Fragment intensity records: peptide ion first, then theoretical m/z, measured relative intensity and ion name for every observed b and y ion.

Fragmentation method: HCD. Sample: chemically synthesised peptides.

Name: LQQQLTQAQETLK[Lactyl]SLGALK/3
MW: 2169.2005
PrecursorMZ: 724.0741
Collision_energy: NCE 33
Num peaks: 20
147.11 432 y(1)
242.15 604 b(2)
260.20 252 y(2)
331.23 164 y(3)
370.21 288 b(3)
388.26 507 y(4)
394.75 90 y(7)++
498.27 289 b(4)
501.34 281 y(5)
588.37 968 y(6)
611.35 328 b(5)
712.40 141 b(6)
788.49 999 y(7)
840.46 93 b(7)
901.57 444 y(8)
911.49 145 b(8)
1002.62 629 y(9)
1131.66 501 y(10)
1259.72 150 y(11)
1330.76 148 y(12)

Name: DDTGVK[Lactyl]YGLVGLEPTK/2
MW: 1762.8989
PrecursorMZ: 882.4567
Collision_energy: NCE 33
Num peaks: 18
147.11 229 y(1)
231.06 208 b(2)
248.16 144 y(2)
332.11 100 b(3)
345.21 999 y(3)
389.13 338 b(4)
474.26 178 y(4)
488.20 219 b(5)
587.34 57 y(5)
644.36 515 y(6)
688.31 85 b(6)
743.43 271 y(7)
856.51 81 y(8)
913.54 708 y(9)
1076.60 810 y(10)
1276.71 579 y(11)
1375.78 46 y(12)
1432.80 70 y(13)

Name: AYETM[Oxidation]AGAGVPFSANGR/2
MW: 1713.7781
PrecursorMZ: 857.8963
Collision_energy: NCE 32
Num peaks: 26
175.12 69 y(1)
232.14 61 y(2)
235.11 139 b(2)
346.18 57 y(3)
364.15 78 b(3)
417.22 66 y(4)
424.22 5 y(8)++
465.20 66 b(4)
504.25 87 y(5)
612.23 21 b(5)
625.80 5 y(13)++
651.32 24 y(6)
683.27 8 b(6)
740.29 23 b(7)
748.37 999 y(7)
811.33 22 b(8)
847.44 44 y(8)
868.35 19 b(9)
904.46 323 y(9)
967.42 7 b(10)
975.50 69 y(10)
1032.52 363 y(11)
1103.56 220 y(12)
1250.59 41 y(13)
1351.64 21 y(14)
1480.68 2 y(15)

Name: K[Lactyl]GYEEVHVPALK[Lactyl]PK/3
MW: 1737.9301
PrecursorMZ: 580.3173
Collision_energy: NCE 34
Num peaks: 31
147.11 74 y(1)
244.17 249 y(2)
258.14 93 b(2)
340.15 8 b(5)++
363.23 133 y(6)++
421.21 107 b(3)
444.28 109 y(3)
458.21 488 b(7)++
481.30 21 y(8)++
507.75 53 b(8)++
530.83 19 y(9)++
550.25 73 b(4)
557.37 66 y(4)
591.79 18 b(10)++
595.35 13 y(10)++
628.40 62 y(5)
648.34 9 b(11)++
659.87 21 y(11)++
679.29 117 b(5)
725.46 999 y(6)
741.40 35 y(12)++
769.91 115 y(13)++
778.36 240 b(6)
824.52 129 y(7)
915.42 179 b(7)
961.58 58 y(8)
1014.49 72 b(8)
1060.65 16 y(9)
1182.58 11 b(10)
1189.69 10 y(10)
1295.66 39 b(11)

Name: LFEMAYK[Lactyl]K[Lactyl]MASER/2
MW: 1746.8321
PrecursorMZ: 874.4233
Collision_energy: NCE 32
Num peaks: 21
175.12 999 y(1)
261.16 228 b(2)
304.16 57 y(2)
390.20 328 b(3)
391.19 373 y(3)
462.23 97 y(4)
521.24 11 b(4)
578.29 45 b(8)++
592.28 57 b(5)
593.27 166 y(5)
643.81 18 b(9)++
755.34 32 b(6)
787.37 57 b(12)++
793.39 252 y(6)
955.46 127 b(7)
993.50 240 y(7)
1156.57 287 y(8)
1227.60 237 y(9)
1358.64 33 y(10)
1487.69 84 y(11)
1573.73 16 b(12)

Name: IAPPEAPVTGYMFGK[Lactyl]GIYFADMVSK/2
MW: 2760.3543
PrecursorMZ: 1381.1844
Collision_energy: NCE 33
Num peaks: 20
147.11 287 y(1)
185.13 150 b(2)
234.14 999 y(2)
282.18 135 b(3)
333.21 437 y(3)
464.25 644 y(4)
508.28 116 b(5)
579.28 288 y(5)
579.31 284 b(6)
650.32 621 y(6)
797.39 537 y(7)
943.45 92 y(16)++
960.45 619 y(8)
1043.50 357 y(18)++
1073.53 158 y(9)
1130.56 505 y(10)
1264.62 282 b(23)++
1330.67 124 y(11)
1387.69 638 y(12)
1534.76 298 y(13)

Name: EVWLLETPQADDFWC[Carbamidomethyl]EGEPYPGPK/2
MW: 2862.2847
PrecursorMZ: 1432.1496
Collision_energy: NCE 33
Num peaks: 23
147.11 39 y(1)
229.12 137 b(2)
244.17 122 y(2)
301.19 103 y(3)
398.24 999 y(4)
415.20 835 b(3)
528.28 495 b(4)
561.30 63 y(5)
641.37 150 b(5)
658.36 839 y(6)
770.41 130 b(6)
787.40 56 y(7)
844.42 340 y(8)
871.46 100 b(7)
973.46 85 y(9)
996.93 145 y(17)++
1133.49 314 y(10)
1319.57 159 y(11)
1466.64 204 y(12)
1581.67 134 y(13)
1696.69 115 y(14)
1767.73 105 y(15)
1992.84 338 y(17)

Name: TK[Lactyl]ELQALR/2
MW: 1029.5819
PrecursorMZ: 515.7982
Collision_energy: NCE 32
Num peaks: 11
175.12 558 y(1)
288.20 100 y(2)
302.17 302 b(2)
359.24 176 y(3)
372.20 22 b(6)++
431.21 270 b(3)
465.27 168 y(7)++
487.30 214 y(4)
600.38 403 y(5)
729.43 999 y(6)
929.54 75 y(7)

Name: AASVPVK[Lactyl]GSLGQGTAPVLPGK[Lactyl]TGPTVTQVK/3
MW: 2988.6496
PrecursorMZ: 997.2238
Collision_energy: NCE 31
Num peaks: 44
143.08 95 b(2)
147.11 208 y(1)
230.11 296 b(3)
246.18 73 y(2)
329.18 299 b(4)
374.24 47 y(3)
386.73 3 y(7)++
426.23 62 b(5)
475.29 204 y(4)
525.30 42 b(6)
565.82 39 y(10)++
574.36 44 y(5)
612.83 43 b(13)++
642.86 759 y(12)++
663.36 44 b(14)++
698.88 67 b(15)++
699.40 229 y(13)++
725.42 35 b(7)
772.46 133 y(7)
782.44 40 b(8)
797.46 41 y(15)++
829.48 352 y(8)
832.98 19 y(16)++
853.48 5 b(18)++
869.47 81 b(9)
930.51 345 b(20)++
930.53 345 y(9)
976.05 23 y(19)++
982.56 4 b(10)
1039.58 27 b(11)
1130.64 52 y(10)
1158.13 224 b(24)++
1167.64 80 b(12)
1187.66 51 y(11)
1224.66 9 b(13)
1284.72 999 y(12)
1308.72 11 b(27)++
1325.71 39 b(14)
1331.24 9 y(26)++
1380.78 22 y(27)++
1396.74 100 b(15)
1496.87 18 y(14)
1592.86 7 b(17)
1593.92 122 y(15)

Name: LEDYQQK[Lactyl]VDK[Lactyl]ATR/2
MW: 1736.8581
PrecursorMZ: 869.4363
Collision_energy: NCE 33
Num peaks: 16
175.12 421 y(1)
243.13 318 b(2)
276.17 165 y(2)
347.20 350 y(3)
358.16 729 b(3)
521.22 75 b(4)
547.32 459 y(4)
649.28 65 b(5)
662.35 854 y(5)
761.42 767 y(6)
961.53 999 y(7)
977.46 75 b(7)
1089.59 977 y(8)
1217.65 499 y(9)
1380.71 143 y(10)
1495.74 380 y(11)

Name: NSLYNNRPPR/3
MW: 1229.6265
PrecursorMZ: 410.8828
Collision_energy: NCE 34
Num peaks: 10
175.12 497 y(1)
202.08 61 b(2)
272.17 256 y(2)
315.17 19 b(3)
320.19 92 y(5)++
369.22 284 y(3)
377.21 318 y(6)++
458.74 999 y(7)++
515.28 269 y(8)++
558.80 204 y(9)++

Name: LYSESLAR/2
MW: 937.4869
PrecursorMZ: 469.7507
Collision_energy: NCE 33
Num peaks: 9
175.12 109 y(1)
246.16 26 y(2)
277.15 66 b(2)
359.24 26 y(3)
364.19 7 b(3)
446.27 170 y(4)
575.31 98 y(5)
662.35 999 y(6)
825.41 266 y(7)